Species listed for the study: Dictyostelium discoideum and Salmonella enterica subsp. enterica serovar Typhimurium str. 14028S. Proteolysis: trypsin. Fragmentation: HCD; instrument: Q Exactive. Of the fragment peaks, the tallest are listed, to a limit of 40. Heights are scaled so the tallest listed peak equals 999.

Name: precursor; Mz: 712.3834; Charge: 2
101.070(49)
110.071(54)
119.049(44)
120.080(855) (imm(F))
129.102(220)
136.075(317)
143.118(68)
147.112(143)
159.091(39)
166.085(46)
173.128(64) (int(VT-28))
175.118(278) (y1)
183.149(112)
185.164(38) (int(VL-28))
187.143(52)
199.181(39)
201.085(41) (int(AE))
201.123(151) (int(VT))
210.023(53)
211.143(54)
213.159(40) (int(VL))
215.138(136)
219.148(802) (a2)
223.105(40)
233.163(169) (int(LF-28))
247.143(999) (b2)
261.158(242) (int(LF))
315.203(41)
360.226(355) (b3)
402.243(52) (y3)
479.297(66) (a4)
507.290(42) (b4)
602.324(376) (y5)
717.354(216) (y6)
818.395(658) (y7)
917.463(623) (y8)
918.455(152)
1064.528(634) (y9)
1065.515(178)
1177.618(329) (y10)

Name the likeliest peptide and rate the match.
1. FVLFVTDAEINR 99%